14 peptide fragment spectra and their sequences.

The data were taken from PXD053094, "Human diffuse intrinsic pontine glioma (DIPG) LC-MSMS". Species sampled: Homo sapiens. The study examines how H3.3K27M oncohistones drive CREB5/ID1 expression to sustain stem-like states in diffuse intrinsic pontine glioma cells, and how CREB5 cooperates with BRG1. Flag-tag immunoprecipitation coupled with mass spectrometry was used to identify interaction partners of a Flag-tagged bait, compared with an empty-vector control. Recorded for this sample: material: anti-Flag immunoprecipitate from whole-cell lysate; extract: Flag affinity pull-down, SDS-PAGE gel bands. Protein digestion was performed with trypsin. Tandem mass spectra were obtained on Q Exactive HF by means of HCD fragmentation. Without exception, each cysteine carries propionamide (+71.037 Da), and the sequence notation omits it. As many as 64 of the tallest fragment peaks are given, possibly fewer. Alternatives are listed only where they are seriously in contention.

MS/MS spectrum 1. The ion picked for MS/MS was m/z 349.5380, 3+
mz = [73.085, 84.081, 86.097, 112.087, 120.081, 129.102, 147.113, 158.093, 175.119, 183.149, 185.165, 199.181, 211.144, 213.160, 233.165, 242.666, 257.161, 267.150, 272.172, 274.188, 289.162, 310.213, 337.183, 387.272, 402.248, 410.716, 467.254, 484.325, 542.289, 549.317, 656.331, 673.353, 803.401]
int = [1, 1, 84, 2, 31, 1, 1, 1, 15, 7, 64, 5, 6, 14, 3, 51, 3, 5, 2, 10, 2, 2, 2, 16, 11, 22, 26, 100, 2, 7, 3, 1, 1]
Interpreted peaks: y1 +R = 175.12; y2 +P = 272.17; y5 +NMR = 673.35; y5++ = 337.18; y6++ +F = 410.72; y7++ +L = 467.25; y1-NH3 = 158.09; y4-NH3 = 542.29; y5-NH3 = 656.33; y6-NH3 = 803.40; a2 = 199.18; immonium L/I = 86.10; immonium R-NH3 = 112.09; immonium F = 120.08
Peptide matches:
- ILFNMRPR 0.99

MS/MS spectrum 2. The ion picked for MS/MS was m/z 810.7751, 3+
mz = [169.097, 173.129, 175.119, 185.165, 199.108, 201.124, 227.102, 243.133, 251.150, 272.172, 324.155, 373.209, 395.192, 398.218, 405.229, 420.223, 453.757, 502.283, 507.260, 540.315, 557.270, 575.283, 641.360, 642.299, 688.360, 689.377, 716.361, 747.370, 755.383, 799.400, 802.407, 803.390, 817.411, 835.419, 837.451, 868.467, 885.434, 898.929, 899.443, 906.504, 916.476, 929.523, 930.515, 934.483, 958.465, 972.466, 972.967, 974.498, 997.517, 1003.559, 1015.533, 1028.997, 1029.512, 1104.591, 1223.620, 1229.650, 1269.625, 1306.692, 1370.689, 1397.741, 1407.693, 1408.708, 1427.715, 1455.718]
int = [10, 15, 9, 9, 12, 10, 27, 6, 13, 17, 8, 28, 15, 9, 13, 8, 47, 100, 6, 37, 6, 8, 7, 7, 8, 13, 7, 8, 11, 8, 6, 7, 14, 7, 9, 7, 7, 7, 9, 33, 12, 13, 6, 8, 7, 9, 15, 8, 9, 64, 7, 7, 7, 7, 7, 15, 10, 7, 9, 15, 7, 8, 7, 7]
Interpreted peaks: y5 = 540.32; y6 +T = 641.36; y8++ +PA = 405.23; y9 +P = 906.50; y9++ = 453.76; y10 +P = 1003.56; y10++ = 502.28; y12 +PE = 1229.65; y14 +PA = 1397.74; b2 +TV = 201.12; b8 = 835.42; b9 +V = 934.48; b6-H2O = 575.28; b7-H2O = 688.36; b8-H2O = 817.41; b9-H2O = 916.48; b10-H2O = 1015.53; a2 = 173.13; PA internal = 169.10; TP internal = 199.11; PE internal = 227.10; IE internal = 243.13; PEP internal = 324.16; PAPE internal = 395.19
Peptide matches:
- TVSFSAIEVVPAPEPPPATPPQAK 0.90

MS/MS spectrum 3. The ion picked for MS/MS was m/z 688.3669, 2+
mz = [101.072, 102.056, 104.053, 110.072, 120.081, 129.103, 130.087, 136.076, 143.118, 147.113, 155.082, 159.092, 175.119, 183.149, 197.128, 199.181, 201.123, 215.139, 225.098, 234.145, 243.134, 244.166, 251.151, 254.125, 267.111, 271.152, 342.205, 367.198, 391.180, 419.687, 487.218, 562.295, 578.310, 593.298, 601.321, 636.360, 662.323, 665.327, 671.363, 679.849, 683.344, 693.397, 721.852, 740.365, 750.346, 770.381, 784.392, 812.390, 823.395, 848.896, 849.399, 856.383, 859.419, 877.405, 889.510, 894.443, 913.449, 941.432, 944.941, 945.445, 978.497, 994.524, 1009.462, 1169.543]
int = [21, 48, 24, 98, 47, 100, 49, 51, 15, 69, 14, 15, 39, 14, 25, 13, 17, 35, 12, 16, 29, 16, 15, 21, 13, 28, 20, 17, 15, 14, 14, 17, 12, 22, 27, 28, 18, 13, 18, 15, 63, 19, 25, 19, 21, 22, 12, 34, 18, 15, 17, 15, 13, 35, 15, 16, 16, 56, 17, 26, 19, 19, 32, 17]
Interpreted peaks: y4 = 487.22; y6 +PV = 683.34; b2 +EL = 243.13; b6 = 693.40; b8 +PV = 889.51; b10++ +HE = 578.31; y6-H2O = 665.33; b5-H2O = 562.30; a1 = 102.06; a2 = 215.14; prec-NH3++ = 679.85; immonium H = 110.07
Peptide matches:
- ELISHLPVHETT 0.90

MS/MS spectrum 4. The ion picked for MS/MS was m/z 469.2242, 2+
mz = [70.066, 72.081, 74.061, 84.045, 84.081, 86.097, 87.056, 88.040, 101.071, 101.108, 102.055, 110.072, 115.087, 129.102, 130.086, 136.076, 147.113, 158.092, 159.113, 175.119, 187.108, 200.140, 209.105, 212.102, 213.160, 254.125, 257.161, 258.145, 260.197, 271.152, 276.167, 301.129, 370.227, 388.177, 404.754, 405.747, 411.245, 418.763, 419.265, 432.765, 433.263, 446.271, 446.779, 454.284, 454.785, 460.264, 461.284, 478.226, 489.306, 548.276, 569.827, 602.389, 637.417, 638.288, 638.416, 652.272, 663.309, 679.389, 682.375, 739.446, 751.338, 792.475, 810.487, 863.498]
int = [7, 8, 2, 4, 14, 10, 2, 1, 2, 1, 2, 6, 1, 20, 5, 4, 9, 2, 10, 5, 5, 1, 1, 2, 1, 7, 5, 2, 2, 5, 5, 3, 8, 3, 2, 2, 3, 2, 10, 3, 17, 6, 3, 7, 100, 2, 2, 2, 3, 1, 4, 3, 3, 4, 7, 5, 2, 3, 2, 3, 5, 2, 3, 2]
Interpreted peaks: y1 +R = 175.12; y2 +T = 276.17; y4 +SD = 478.23; y5 +C = 652.27; y6 +V = 751.34; b2 +SV = 187.11; y1-NH3 = 158.09; a2 = 159.11; immonium V = 72.08; immonium T = 74.06; immonium D = 88.04
Peptide matches:
- SVVCSDTR 0.90

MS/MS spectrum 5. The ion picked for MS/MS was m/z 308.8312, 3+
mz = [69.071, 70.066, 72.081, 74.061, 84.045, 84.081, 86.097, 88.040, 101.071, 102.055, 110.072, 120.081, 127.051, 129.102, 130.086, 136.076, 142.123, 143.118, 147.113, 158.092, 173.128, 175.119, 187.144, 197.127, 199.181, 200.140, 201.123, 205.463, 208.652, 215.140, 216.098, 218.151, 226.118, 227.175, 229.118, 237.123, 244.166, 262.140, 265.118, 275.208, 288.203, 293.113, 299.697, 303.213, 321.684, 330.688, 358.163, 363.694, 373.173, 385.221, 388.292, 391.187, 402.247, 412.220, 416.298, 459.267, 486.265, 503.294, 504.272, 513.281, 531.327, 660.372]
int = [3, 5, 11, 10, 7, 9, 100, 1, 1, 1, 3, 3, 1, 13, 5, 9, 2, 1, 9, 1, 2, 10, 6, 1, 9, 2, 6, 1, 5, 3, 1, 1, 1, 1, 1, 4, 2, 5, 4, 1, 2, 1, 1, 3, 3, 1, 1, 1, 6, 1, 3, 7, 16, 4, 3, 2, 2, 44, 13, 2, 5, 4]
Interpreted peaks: y1 +R = 175.12; y2 +K = 303.21; y3 +L = 416.30; y3++ = 208.65; y4 +D = 531.33; y5 +E = 660.37; y5++ = 330.69; y6++ +Y = 412.22; b2 +TY = 265.12; y1-NH3 = 158.09; y3-NH3++ = 200.14; y5-H2O++ = 321.68; a1 = 74.06; a2 = 237.12; DL-CO internal = 201.12; DL internal = 229.12; YE internal = 293.11; EDL internal = 358.16; immonium E-H2O = 84.05; immonium K-NH3 = 84.08; immonium L/I = 86.10; immonium D = 88.04; immonium E = 102.06; immonium Y = 136.08
Peptide matches:
- TYEDLKR 0.99

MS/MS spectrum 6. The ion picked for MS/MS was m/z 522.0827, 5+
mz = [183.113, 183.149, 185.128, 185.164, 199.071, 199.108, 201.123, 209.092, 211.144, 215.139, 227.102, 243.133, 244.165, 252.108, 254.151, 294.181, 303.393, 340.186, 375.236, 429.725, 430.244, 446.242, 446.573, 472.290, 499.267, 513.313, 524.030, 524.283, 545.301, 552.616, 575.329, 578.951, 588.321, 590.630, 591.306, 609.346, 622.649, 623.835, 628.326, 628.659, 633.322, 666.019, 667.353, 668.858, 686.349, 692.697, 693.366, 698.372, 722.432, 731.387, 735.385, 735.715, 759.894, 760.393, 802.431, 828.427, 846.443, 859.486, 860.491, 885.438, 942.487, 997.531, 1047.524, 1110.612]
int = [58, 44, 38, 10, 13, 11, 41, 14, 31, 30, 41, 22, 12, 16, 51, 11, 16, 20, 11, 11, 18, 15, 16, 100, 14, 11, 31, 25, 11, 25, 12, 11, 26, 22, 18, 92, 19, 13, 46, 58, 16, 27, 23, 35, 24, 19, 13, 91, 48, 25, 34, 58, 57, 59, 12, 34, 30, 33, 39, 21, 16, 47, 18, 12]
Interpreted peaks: y3 +SLR = 375.24; y4 +P = 472.29; y5 +H = 609.35; y6 +L = 722.43; y7 +H = 859.49; y7++ = 430.24; y10++ +STQ = 588.32; y11++ +A = 623.84; y12++ +S = 667.35; y14++ +GA = 731.39; y16++ +HG = 828.43; y16+++ = 552.62; y17++ +N = 885.44; y17+++ = 590.63; y18+++ +I = 628.33; y19+++ +I = 666.02; y20+++ +P = 698.37; b2 +VT = 201.12; b16++ = 759.89; b2-H2O = 183.11; b3-H2O = 254.15; a3 = 244.17; PI-CO internal = 183.15; AI internal = 185.13; EP-CO internal = 199.11; EP-H2O internal = 209.09; PI internal = 211.14; IE-CO internal = 215.14; EP internal = 227.10; IE internal = 243.13; NH internal = 252.11; IEP internal = 340.19; PIINH internal = 575.33; y18+++ isotope = 628.66; b16++ isotope = 760.39
Peptide matches:
- VTAIEPIINHGGASASTQHLHPSLR 0.99

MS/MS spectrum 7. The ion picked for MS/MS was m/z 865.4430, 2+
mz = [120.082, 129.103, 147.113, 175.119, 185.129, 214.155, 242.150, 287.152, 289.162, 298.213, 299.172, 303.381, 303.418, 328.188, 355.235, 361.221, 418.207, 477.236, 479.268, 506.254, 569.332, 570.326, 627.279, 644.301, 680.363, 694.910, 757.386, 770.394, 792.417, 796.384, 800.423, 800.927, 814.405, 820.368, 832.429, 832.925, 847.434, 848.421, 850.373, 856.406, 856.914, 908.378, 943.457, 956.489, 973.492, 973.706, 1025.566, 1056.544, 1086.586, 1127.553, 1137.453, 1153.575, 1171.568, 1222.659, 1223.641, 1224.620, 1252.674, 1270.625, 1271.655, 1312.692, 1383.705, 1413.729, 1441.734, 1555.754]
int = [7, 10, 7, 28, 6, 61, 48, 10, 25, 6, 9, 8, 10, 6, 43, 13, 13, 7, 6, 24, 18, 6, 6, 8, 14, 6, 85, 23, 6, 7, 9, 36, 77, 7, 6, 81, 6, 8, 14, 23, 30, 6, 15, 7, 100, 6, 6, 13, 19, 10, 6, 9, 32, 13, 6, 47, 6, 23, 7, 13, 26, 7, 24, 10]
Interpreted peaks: y1 +R = 175.12; y2 +N = 289.16; y3 +E = 418.21; y5 +PE = 644.30; y6 +L = 757.39; y11 = 1224.62; b4 = 506.25; b9 = 973.49; b10 +L = 1086.59; b12 +PE = 1312.69; b13 +E = 1441.73; b14 +N = 1555.75; y5-NH3 = 627.28; y8-H2O++ = 477.24; a13 = 1413.73; prec-NH3++ = 856.91; VDL internal = 328.19; immonium F = 120.08
Peptide matches:
- MAFRPGVVDLPEENR 0.99

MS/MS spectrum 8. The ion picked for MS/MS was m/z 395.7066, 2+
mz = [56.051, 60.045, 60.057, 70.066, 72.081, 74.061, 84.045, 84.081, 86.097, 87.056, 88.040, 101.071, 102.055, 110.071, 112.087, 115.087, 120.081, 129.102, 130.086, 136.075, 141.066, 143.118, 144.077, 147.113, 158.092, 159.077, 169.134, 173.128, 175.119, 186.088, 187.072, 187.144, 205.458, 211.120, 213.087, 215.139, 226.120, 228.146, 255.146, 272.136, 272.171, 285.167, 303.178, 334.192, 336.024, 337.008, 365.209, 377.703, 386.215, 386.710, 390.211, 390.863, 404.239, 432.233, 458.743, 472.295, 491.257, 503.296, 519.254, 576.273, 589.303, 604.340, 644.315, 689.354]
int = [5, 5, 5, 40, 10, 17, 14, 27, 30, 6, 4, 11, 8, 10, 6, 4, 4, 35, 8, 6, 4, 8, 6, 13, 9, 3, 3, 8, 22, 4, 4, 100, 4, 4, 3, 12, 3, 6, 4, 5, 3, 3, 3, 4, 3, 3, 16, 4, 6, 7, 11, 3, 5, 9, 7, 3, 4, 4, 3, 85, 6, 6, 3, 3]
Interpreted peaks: y1 +R = 175.12; y2 +Q = 303.18; y3 +S = 390.21; y4 +E = 519.25; y5 +G = 576.27; y6 +L = 689.35; b2 +TL = 215.14; y1-NH3 = 158.09; y2-H2O = 285.17; a1 = 74.06; a2 = 187.14; GE-CO internal = 159.08; GE internal = 187.07; immonium S = 60.05; immonium E-H2O = 84.05; immonium L/I = 86.10; immonium Q = 101.07; immonium E = 102.06; immonium R-NH3 = 112.09
Peptide matches:
- TLGESQR 0.99

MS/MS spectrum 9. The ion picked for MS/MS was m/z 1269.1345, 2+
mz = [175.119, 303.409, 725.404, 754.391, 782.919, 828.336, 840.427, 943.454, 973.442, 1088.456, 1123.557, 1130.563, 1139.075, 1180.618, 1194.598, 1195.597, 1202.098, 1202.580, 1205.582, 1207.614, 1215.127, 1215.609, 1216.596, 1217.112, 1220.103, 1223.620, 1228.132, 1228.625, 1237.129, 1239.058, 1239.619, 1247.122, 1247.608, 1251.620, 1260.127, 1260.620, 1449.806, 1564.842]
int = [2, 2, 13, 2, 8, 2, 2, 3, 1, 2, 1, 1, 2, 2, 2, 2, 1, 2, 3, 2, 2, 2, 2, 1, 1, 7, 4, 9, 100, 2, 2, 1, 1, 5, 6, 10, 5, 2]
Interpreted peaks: y1 +R = 175.12; y7 = 754.39; y11 = 1180.62; y13 +IR = 1449.81; y13++ = 725.40; y14 +D = 1564.84; y14++ = 782.92; y15++ +D = 840.43; y21++ = 1139.08; y22++ +L = 1195.60; b9 = 973.44; b10 +D = 1088.46; y21-NH3++ = 1130.56; prec-CH4SO++ = 1237.13; prec-H2O++ = 1260.13; prec-NH3++ = 1260.62
Peptide matches:
- M(+15.99)LPQAATEDDIRGQLQSHGVQAR 0.90

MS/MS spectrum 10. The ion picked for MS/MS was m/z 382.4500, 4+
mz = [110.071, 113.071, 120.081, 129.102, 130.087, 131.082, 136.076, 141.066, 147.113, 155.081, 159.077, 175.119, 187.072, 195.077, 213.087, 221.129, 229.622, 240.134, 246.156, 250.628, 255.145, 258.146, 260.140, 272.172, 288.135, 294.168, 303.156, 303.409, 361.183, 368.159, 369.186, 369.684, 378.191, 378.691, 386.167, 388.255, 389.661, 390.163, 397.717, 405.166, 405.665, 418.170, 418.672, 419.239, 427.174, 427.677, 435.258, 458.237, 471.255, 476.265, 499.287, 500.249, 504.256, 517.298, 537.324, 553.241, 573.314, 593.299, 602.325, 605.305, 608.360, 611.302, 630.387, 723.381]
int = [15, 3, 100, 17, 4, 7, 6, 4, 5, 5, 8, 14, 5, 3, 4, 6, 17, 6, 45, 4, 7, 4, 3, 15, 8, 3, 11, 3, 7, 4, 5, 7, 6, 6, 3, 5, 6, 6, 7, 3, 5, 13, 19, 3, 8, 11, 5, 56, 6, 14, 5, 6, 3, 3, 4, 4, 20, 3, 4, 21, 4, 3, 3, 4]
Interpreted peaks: y1 +K = 147.11; y4 +HRP = 537.32; y5 +A = 608.36; y6 +D = 723.38; y7++ +A = 397.72; y8++ +F = 471.26; b4 = 386.17; y1-H2O = 129.10; y1-NH3 = 130.09; b4-H2O = 368.16; prec-NH3++++ = 378.19; immonium H = 110.07; immonium F = 120.08
Peptide matches:
- QAGEVTFADAHRPK 0.99

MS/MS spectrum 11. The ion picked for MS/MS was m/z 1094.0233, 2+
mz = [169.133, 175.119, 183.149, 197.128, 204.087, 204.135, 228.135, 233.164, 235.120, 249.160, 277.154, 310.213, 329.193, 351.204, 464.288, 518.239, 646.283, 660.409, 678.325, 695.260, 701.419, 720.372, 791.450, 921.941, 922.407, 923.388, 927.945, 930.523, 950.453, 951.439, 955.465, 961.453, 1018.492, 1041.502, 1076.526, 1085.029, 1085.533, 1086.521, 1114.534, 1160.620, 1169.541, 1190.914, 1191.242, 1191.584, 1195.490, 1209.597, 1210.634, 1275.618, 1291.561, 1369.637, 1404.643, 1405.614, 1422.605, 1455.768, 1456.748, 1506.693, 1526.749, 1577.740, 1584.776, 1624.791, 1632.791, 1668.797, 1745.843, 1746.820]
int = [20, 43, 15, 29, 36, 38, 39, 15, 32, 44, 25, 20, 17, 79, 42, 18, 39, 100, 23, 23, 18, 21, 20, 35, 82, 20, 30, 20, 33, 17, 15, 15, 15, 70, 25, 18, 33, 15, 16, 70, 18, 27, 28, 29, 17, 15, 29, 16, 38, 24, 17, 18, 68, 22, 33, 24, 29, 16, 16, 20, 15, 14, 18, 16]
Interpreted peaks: y1 +R = 175.12; y11 = 1369.64; y12 +H = 1506.69; y13 +A = 1577.74; y15 +PA = 1745.84; y16++ +P = 921.94; y17++ +G = 950.45; prec-H2O++ = 1085.03; prec-H2O++ isotope = 1085.53
Peptide matches:
- CLGPPAAHSLSEEMELEFR 0.90

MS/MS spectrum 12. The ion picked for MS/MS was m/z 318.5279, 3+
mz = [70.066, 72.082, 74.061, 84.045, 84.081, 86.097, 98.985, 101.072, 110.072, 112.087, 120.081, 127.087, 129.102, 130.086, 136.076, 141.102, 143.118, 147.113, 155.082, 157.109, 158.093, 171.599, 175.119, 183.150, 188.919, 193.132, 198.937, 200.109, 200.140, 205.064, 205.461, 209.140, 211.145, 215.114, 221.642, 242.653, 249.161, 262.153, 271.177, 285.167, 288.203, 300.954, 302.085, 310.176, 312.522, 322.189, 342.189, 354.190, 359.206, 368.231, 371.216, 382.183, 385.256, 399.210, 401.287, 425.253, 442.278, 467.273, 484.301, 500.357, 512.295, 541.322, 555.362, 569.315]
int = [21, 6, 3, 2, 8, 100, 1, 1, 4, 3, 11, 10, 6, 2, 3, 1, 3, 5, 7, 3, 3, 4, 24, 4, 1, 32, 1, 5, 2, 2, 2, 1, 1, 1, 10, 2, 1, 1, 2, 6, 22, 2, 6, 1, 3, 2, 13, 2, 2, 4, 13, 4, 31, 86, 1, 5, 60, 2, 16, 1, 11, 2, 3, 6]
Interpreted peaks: y1 +R = 175.12; y2 +I = 288.20; y3 +P = 385.26; y3++ = 193.13; y4 +G = 442.28; y4++ = 221.64; y5 +L = 555.36; b2 +RQ = 285.17; b3 +G = 342.19; b3++ = 171.60; b4 +G = 399.21; b4++ = 200.11; b5 +L = 512.30; b6 +G = 569.32; y1-H2O = 157.11; y1-NH3 = 158.09; y2-NH3 = 271.18; y3-NH3 = 368.23; y4-NH3 = 425.25; b4-NH3 = 382.18; a4 = 371.22; a5 = 484.30; a6 = 541.32; prec-H2O+++ = 312.52; GP-CO internal = 127.09; GP internal = 155.08; PI-CO internal = 183.15; PI internal = 211.15; immonium P = 70.07; immonium Q-NH3 = 84.05; immonium L/I = 86.10; immonium Q = 101.07; immonium R-NH3 = 112.09
Peptide matches:
- RQGGLGPIR 0.99

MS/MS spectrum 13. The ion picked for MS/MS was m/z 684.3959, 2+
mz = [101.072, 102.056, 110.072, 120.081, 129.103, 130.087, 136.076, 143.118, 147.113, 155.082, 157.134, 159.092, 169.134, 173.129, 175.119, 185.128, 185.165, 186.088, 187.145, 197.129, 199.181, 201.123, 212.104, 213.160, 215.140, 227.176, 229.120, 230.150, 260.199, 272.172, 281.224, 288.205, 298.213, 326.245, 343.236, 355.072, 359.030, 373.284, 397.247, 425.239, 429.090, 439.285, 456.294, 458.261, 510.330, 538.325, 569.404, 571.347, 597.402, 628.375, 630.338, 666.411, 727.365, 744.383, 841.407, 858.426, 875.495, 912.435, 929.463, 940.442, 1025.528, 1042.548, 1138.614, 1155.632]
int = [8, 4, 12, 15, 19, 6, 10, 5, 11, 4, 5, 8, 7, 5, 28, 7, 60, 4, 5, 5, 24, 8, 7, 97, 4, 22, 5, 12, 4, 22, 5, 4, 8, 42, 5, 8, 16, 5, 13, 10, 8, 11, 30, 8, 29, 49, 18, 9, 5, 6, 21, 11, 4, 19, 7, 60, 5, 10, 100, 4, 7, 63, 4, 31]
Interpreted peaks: y1 +R = 175.12; y2 +L = 288.21; y4 +PA = 456.29; y5 +C = 630.34; y6 +N = 744.38; y7 +N = 858.43; y8 +A = 929.46; y9 +L = 1042.55; y10 +I = 1155.63; b2 +LV = 213.16; b3 +I = 326.25; y7-NH3 = 841.41; y8-NH3 = 912.44; y9-NH3 = 1025.53; y10-NH3 = 1138.61; a2 = 185.17; LA-CO internal = 157.13; LA internal = 185.13; AN internal = 186.09; IL-CO internal = 199.18; IL internal = 227.18; ILA internal = 298.21
Peptide matches:
- LVILANNCPALR 0.99

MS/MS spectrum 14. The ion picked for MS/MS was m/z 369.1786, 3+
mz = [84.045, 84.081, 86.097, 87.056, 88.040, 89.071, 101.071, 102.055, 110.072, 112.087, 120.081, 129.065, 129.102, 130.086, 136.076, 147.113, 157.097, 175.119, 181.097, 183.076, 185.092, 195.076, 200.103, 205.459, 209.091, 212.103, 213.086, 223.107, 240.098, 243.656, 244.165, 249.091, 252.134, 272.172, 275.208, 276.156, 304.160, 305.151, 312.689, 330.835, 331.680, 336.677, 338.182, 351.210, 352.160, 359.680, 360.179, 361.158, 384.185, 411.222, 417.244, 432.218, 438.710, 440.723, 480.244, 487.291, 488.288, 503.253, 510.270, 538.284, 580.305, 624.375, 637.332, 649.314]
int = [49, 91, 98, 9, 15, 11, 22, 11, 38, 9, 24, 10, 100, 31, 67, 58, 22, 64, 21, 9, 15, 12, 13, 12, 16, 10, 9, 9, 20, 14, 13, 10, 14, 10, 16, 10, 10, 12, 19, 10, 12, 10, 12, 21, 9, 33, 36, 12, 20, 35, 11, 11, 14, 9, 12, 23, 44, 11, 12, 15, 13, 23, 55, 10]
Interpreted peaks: y1 +K = 147.11; y2 +K = 275.21; y4 +PD = 487.29; y8+++ = 330.84; b2 +DP = 213.09; y1-H2O = 129.10; y1-NH3 = 130.09; y7-NH3++ = 438.71; b2-H2O = 195.08; a1 = 88.04; a2 = 185.09; immonium Q-NH3 = 84.05; immonium K-NH3 = 84.08; immonium Q = 101.07; immonium Y = 136.08
Peptide matches:
- DPQDYPDKK 0.95